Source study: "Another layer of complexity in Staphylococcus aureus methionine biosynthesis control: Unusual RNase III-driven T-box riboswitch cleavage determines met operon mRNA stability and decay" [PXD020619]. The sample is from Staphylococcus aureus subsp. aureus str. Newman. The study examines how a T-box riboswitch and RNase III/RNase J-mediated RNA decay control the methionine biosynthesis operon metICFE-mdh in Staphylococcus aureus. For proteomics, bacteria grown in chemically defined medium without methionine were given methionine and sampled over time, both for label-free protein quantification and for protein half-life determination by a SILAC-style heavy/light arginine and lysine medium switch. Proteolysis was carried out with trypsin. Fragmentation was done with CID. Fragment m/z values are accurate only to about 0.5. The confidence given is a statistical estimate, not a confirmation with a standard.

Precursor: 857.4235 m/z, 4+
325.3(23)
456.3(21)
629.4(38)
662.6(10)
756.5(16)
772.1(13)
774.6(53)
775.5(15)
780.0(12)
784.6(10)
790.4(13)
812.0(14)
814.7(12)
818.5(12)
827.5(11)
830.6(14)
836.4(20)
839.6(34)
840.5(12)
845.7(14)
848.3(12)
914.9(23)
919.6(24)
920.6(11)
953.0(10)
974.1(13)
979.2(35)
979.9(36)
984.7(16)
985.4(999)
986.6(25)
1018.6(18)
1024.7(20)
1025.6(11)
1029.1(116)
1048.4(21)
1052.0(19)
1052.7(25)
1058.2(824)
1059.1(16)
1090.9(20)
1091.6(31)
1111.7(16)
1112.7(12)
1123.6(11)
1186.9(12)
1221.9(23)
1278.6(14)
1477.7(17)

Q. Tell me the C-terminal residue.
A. That is arginine (R).

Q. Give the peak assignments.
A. y_7 at 774.6, y_18(2+) at 1048.4, y_21(2+) +AFE at 1221.9, y_23(3+) +WN at 914.9, y_26(3+) +MPN at 1029.1, y_27(3+) +S at 1058.2, b_8 at 985.4, b_3-H2O at 325.3, b_4-H2O at 456.3, y_7 isotope at 775.5

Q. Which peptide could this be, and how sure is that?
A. (cam)-VVSMPNWNAFEQQSEEYKESVIPSSVTKR 85% or other 15%

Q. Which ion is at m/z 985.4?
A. The ion b_8 gives the peak at m/z 985.4; it corresponds to the first 8 residues (VVSMPNWN), charge 1+.

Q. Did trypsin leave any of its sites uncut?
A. No cut occurred after K18 and K28, so the count is 2.

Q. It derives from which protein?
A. Transketolase (tkt, P66962), residues 580 to 608.

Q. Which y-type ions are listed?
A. y7, y18, y21, y23, y26 and y27.